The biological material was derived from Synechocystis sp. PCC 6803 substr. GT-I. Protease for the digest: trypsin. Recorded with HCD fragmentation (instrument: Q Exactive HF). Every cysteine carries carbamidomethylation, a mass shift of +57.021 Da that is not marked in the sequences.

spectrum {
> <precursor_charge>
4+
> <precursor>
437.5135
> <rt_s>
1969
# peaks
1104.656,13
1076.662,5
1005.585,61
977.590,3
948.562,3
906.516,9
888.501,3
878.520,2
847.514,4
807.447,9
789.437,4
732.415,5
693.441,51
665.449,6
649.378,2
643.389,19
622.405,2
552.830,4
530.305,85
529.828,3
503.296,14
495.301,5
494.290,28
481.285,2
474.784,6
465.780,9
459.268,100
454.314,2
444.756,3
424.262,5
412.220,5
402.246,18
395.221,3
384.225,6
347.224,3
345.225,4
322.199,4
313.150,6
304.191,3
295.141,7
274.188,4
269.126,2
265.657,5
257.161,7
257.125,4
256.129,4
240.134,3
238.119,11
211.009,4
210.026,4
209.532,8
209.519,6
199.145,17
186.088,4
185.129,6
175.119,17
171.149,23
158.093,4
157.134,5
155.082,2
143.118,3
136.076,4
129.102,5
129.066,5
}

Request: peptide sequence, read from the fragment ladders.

The neutral mass of the precursor (m/z 437.5135, 4+) is 1746.025 Da.

y series, read from the C-terminus, starting from water plus a proton (19.018):
y1 175.119: +156.101 = R
y2 274.188: +99.069 = V
y3 345.225: +71.037 = A
y4 402.246: +57.021 = G
y5 459.268: +57.022 = G
y6 530.305: +71.037 = A
y7 643.389: +113.084 = L/I
Delta (MH+ - last y): 1103.64 = a gap, left open

b ions, from the N-terminus, starting at a proton (1.007):
b2 199.145: +198.138 = perhaps V + V
b4 454.314: +255.169 = a gap that may be R + V (this step gives no order)
b6 622.405: +168.091 = a gap that may be A + P (this step gives no order)
b7 693.441: +71.036 = A
b9 847.514: +154.073 = a gap that may be G + P (this step gives no order)
b10 948.562: +101.048 = T
b11 1005.585: +57.023 = G
b12 1104.656: +99.071 = V

Partial sequence: <198.138><255.169><168.091>A<154.073>TGVLAGGAVR. Any L could be I.

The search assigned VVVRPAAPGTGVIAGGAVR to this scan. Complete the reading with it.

VV weighs 198.137, for the gap of 198.138.
VR weighs 255.170, for the gap of 255.169.
PA weighs 168.090, for the gap of 168.091.
PG weighs 154.074, for the gap of 154.073.
The whole peptide comes to 1746.026 Da, against 1746.025 measured.

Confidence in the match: high
Explained peaks: y1 = 175.119, y2 = 274.188, y3 = 345.225, y4 = 402.246, y5 = 459.268, y6 = 530.305, y6(2+) = 265.657, y7 = 643.389, y7(2+) = 322.199, b2 = 199.145, b4 = 454.314, b6 = 622.405, b7 = 693.441, b7(2+) = 347.224, b9 = 847.514, b9(2+) = 424.262, b10 = 948.562, b10(2+) = 474.784, b11 = 1005.585, b11(2+) = 503.296, b12 = 1104.656, b12(2+) = 552.830, y1-17 = 158.093, y2-17 = 257.161, b10-18(2+) = 465.780, b11-18(2+) = 494.290, a2 = 171.149, a7 = 665.449, a11 = 977.590, a12 = 1076.662, AG internal = 129.066, PG internal = 155.082, IA-28 internal = 157.134, IA internal = 185.129, AGG internal = 186.088, PGT-18 internal = 238.119, PAA internal = 240.134, PGT internal = 256.129, AGGA internal = 257.125, PGTG internal = 313.150, PGTGV internal = 412.220